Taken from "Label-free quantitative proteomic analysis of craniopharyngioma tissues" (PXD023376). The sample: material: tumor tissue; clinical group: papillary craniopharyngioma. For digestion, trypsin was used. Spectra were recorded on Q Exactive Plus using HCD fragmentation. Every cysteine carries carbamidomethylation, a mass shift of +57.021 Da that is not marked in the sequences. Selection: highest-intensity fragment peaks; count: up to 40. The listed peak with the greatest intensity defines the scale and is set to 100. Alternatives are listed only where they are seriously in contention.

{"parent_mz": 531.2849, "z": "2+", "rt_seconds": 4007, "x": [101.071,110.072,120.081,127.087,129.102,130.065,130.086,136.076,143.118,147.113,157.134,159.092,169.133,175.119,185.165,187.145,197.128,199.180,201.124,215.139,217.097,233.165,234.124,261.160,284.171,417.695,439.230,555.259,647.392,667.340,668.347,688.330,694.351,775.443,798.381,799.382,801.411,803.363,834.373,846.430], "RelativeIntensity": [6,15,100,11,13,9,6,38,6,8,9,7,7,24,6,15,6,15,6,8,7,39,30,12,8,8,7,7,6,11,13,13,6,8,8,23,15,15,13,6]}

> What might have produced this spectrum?
1) FLICMLHK | high, 99%

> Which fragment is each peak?
H immonium = 110.072; F immonium = 120.081; y1-H2O = 129.102; y1-NH3 = 130.086; y1 = 147.113; a2 = 233.165; b2 = 261.160; y2 = 284.171; y5 = 688.330; y6 = 801.411

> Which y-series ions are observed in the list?
y1, y2, y5 and y6.

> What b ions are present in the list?
b2.

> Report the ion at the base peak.
m/z 120.081 is assigned as F immonium, that is, the immonium ion of phenylalanine.